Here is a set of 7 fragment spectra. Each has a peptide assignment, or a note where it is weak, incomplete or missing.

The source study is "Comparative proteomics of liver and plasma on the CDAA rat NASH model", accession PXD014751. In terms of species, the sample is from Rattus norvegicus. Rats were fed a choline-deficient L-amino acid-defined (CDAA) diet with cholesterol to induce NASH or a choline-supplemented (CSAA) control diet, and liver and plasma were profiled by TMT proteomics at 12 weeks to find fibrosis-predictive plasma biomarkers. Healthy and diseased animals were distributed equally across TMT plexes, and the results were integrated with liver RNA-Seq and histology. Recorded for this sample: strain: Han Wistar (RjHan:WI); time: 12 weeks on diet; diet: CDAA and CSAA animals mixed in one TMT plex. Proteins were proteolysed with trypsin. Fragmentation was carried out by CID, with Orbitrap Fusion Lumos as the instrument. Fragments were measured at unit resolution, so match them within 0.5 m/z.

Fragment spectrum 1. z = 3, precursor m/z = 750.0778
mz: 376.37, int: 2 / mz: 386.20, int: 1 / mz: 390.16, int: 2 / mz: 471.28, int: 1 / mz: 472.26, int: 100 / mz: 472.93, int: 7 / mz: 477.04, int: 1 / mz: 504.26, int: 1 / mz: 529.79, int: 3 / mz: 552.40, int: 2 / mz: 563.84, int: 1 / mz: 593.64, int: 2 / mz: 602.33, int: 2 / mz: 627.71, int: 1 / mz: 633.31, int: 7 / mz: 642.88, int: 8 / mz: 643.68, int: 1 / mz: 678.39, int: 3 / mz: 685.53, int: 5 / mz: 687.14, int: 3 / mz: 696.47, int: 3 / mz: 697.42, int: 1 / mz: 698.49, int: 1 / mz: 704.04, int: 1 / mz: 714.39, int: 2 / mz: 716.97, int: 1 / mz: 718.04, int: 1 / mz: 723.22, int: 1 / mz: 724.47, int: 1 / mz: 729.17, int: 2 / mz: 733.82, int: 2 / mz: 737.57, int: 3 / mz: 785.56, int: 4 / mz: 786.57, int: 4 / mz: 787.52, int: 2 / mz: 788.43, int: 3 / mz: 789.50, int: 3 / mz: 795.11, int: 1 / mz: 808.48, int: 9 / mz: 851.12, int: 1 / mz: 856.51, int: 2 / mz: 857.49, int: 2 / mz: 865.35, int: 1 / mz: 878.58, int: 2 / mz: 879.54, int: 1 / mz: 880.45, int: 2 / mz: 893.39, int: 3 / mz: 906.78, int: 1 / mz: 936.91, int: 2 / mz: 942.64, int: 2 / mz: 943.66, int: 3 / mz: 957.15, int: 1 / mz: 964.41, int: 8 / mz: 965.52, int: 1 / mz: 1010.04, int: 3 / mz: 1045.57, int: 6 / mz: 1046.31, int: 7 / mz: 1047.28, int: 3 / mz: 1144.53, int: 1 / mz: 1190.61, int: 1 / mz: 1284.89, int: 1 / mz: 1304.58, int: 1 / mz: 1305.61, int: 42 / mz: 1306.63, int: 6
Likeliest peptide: [TMT6plex]-C[Carbamidomethyl]GGEPYAPEDPK[TMT6plex]LK[TMT6plex]
Reliability: 0.99
Mods: a TMT 6/10/11-plex tag on the N-terminus, carbamidomethylation on C1, a TMT 6/10/11-plex tag on K12 and a TMT 6/10/11-plex tag on K14
Monoisotopic mass: 2247.2178 Da
Bond coverage: 5 of 13
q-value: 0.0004
From protein: 4-trimethylaminobutyraldehyde dehydrogenase (Aldh9a1, Q9JLJ3)
Organism: Rattus norvegicus
Neutral mass: 2247.212 Da
Cleavage: one end was not made by the enzyme
Fragment annotation: {"943.66": "y4", "529.79": "y5++", "642.88": "y7++", "678.39": "y8++", "808.48": "y10++", "633.31": "b4", "893.39": "b6", "964.41": "b7", "1305.61": "b10", "472.26": "y4++ or y2-NH3", "965.52": "b7 13C", "1306.63": "b10 13C"}

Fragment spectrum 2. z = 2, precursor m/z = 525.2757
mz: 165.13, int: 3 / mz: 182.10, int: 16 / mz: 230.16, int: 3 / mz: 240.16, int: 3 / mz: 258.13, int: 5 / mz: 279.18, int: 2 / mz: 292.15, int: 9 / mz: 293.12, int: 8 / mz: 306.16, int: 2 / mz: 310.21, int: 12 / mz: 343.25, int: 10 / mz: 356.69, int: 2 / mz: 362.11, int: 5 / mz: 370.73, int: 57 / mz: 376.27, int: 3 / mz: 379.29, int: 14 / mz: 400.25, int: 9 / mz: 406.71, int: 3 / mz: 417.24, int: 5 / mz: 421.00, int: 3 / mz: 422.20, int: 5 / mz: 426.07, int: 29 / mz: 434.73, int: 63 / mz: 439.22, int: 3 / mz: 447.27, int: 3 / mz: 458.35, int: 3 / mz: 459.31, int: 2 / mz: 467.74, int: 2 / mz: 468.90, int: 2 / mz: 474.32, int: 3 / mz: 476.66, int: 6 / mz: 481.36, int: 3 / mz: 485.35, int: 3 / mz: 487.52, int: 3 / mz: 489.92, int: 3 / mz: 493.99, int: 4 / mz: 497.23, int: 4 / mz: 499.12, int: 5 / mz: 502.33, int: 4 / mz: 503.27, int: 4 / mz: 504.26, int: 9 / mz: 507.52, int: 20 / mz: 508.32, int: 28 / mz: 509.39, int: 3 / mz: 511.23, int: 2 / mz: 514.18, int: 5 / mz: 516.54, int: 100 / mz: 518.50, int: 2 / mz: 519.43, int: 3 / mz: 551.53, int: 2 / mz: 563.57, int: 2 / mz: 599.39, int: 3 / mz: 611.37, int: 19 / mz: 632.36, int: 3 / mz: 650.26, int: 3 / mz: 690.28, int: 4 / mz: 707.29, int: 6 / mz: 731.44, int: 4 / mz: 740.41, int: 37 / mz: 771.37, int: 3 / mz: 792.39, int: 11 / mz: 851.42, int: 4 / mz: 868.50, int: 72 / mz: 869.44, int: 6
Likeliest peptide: [TMT6plex]-LGPNEQY
Reliability: 0.99
Mods: a TMT 6/10/11-plex tag on the N-terminus
Monoisotopic mass: 1048.5392 Da
Bond coverage: 6 of 6
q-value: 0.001
Neutral mass: 1048.537 Da
Cleavage: one end was not made by the enzyme
Fragment annotation: {"182.10": "y1", "310.21": "y2", "439.22": "y3", "650.26": "y5", "707.29": "y6", "343.25": "b1", "400.25": "b2", "497.23": "b3", "611.37": "b4", "740.41": "b5", "868.50": "b6", "292.15": "y2-H2O", "422.20": "y3-NH3", "632.36": "y5-H2O", "690.28": "y6-NH3", "851.42": "b6-NH3", "516.54": "precursor-H2O++", "869.44": "b6 13C"}

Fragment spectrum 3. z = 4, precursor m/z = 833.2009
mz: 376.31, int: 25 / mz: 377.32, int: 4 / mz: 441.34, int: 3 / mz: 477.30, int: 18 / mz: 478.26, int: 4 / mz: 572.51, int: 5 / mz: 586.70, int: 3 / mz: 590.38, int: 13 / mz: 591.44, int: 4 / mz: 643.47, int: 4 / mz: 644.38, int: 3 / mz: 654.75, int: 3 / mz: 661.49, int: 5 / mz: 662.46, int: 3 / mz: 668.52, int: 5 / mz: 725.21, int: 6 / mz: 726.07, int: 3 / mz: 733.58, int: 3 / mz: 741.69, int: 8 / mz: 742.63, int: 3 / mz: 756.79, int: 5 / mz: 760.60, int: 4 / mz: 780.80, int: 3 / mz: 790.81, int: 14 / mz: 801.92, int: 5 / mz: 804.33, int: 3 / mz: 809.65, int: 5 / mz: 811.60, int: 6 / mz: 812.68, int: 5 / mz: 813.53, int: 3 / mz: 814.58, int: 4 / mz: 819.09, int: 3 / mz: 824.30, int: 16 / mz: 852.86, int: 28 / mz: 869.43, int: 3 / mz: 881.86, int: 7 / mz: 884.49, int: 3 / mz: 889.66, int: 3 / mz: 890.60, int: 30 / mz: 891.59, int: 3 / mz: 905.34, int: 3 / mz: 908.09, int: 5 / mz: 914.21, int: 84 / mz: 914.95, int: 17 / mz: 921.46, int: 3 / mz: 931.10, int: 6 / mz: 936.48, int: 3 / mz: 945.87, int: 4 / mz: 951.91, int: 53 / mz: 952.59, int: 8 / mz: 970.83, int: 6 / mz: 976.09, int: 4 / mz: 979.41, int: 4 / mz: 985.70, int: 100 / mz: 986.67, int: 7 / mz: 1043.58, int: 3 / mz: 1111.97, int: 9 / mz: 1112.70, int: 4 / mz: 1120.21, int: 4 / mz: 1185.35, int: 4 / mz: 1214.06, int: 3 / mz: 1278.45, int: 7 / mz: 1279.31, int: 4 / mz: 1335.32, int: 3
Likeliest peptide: [TMT6plex]-TGLEQGNDAGYLAESEK[TMT6plex]FGELALTK[TMT6plex] selected as M+1
Reliability: 0.85
Runners-up: anything else (0.15)
Mods: a TMT 6/10/11-plex tag on the N-terminus, a TMT 6/10/11-plex tag on K17 and a TMT 6/10/11-plex tag on K25
Monoisotopic mass: 3327.7807 Da
Bond coverage: 6 of 24
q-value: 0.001
From protein: Trifunctional enzyme subunit alpha, mitochondrial (Hadha, Q64428)
Organism: Rattus norvegicus
Neutral mass: 3328.774 Da (M+1 peak)
Fragment annotation: {"376.31": "y1", "477.30": "y2", "590.38": "y3", "661.49": "y4", "1111.97": "b17++", "1185.35": "b18++", "643.47": "y4-H2O", "377.32": "y1 13C", "478.26": "y2 13C", "591.44": "y3 13C", "662.46": "y4 13C"}

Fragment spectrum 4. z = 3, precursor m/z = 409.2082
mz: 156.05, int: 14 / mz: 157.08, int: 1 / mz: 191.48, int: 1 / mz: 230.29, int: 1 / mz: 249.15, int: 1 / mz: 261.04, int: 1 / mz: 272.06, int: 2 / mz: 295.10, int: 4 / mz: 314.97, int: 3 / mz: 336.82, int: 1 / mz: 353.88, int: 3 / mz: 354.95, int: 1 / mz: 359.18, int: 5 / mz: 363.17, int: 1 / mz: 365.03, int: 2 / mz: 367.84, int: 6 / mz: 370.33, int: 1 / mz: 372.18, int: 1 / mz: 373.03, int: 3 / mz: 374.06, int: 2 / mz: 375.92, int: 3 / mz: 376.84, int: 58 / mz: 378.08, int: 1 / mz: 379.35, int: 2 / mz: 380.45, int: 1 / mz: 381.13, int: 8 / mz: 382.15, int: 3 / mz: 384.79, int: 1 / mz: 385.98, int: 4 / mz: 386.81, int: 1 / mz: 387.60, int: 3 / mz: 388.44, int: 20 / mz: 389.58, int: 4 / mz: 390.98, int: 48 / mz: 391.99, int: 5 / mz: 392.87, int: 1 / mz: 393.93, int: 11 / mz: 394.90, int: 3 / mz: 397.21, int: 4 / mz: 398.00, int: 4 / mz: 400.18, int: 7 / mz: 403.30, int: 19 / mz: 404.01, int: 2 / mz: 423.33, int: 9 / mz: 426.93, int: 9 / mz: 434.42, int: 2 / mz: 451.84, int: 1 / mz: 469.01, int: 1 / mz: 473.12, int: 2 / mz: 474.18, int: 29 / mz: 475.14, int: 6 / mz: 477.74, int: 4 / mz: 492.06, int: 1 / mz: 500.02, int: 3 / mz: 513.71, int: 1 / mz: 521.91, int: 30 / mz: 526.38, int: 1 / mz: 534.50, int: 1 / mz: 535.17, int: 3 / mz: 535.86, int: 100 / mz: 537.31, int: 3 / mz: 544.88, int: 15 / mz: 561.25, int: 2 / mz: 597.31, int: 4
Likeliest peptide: [TMT6plex]-EDSQRPGAH
Reliability: 0.99
Mods: a TMT 6/10/11-plex tag on the N-terminus
Monoisotopic mass: 1224.6050 Da
Bond coverage: 5 of 8
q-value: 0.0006
Neutral mass: 1224.603 Da
Cleavage: one end was not made by the enzyme
Fragment annotation: {"156.05": "y1", "381.13": "y4", "537.31": "y5", "376.84": "y7++", "434.42": "y8++", "359.18": "b1", "474.18": "b2", "423.33": "b5++", "535.86": "b8++", "403.30": "precursor-H2O+++", "382.15": "y4 13C", "475.14": "b2 13C"}

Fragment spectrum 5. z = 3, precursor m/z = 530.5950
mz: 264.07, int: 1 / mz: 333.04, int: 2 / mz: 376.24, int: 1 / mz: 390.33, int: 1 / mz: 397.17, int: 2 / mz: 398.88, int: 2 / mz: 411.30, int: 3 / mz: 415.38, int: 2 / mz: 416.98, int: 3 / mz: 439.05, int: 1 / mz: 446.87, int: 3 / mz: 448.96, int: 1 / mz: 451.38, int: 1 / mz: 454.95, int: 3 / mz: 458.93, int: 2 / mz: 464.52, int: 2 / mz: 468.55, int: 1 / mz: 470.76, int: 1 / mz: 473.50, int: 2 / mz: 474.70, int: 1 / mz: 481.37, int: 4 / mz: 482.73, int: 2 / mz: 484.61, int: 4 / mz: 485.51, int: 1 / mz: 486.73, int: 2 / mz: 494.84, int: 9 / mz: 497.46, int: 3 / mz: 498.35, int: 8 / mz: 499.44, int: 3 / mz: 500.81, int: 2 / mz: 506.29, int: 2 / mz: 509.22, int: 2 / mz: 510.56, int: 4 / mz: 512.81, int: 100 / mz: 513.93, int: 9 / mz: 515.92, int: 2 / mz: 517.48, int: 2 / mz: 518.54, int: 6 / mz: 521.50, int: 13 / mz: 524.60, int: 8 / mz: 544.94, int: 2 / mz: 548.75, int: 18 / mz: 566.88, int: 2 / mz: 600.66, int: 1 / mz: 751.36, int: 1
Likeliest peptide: [TMT6plex]-GQHESASHHASGR
Reliability: 0.80
Runners-up: anything else (0.20)
Neutral mass: 1588.763 Da
Fragment annotation: {"509.22": "y5-H2O", "524.60": "precursor-H2O+++"}

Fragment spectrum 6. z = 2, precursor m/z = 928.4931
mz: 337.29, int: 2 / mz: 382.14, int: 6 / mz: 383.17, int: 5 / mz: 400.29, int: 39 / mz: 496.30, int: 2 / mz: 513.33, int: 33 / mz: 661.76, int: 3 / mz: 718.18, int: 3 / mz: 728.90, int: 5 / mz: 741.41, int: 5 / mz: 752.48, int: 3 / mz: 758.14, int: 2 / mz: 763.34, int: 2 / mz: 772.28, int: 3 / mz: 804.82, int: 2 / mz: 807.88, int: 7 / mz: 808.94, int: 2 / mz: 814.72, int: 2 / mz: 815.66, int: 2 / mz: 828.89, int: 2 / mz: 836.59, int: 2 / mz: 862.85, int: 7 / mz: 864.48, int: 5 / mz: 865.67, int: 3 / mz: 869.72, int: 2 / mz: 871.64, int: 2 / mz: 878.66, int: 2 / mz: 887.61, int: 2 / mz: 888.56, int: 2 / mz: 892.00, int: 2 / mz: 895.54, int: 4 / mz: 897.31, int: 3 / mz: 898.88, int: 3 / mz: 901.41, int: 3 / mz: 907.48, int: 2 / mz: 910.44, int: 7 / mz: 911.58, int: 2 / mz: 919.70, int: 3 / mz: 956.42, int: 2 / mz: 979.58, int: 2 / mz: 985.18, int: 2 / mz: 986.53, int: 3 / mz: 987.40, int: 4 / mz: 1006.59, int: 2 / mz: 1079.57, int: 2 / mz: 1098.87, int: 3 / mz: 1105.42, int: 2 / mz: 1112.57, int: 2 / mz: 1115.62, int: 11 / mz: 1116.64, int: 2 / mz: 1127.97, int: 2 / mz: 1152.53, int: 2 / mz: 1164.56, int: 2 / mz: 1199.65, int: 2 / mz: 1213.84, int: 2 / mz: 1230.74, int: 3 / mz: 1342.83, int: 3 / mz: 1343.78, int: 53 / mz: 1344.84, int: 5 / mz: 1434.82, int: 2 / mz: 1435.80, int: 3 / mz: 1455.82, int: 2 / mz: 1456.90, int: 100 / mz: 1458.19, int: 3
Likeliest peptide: [TMT6plex]-GIETGAEDIDILPNGL
Reliability: 0.75
Runners-up: anything else (0.25)
Neutral mass: 1854.972 Da
Fragment annotation: {"513.33": "y5", "741.41": "y7", "1115.62": "b9", "1230.74": "b10", "1343.78": "b11", "400.29": "y4 or b2", "1456.90": "y14 or b12", "919.70": "precursor-H2O++", "1116.64": "b9 13C", "1344.84": "b11 13C"}

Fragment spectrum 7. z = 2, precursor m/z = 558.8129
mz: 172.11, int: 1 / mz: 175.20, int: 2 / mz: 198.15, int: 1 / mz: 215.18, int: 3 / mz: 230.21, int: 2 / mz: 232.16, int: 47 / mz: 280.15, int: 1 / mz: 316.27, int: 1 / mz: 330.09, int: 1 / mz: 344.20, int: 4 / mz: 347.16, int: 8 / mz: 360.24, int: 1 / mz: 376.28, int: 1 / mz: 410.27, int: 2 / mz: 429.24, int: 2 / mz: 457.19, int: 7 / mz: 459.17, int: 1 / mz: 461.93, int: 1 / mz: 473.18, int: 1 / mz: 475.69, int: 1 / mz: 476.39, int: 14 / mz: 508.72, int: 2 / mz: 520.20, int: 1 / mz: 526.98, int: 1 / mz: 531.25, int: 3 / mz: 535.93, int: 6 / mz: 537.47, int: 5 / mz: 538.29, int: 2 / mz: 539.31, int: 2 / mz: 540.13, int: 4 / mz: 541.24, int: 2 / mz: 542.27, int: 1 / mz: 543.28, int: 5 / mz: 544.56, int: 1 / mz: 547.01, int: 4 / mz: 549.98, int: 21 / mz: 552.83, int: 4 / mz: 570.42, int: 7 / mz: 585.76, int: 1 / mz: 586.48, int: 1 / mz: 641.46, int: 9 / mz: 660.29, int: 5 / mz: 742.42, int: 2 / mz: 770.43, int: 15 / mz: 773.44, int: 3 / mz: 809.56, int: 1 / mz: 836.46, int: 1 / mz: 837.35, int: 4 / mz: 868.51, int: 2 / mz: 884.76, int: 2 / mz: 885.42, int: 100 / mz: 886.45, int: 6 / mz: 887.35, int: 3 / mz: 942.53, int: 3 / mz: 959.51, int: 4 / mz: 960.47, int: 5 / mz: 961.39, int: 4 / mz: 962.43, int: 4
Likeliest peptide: [TMT6plex]-NLLAEN[Deamidated]GR
Reliability: 0.99
Mods: a TMT 6/10/11-plex tag on the N-terminus and deamidation on N6
Monoisotopic mass: 1115.6138 Da
Bond coverage: 7 of 7
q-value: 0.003
Neutral mass: 1115.611 Da
Fragment annotation: {"232.16": "y2", "347.16": "y3", "476.39": "y4", "660.29": "y6", "773.44": "y7", "344.20": "b1", "457.19": "b2", "570.42": "b3", "641.46": "b4", "770.43": "b5", "885.42": "b6", "942.53": "b7", "215.18": "y2-NH3", "429.24": "a2", "549.98": "precursor-H2O++", "886.45": "b6 13C"}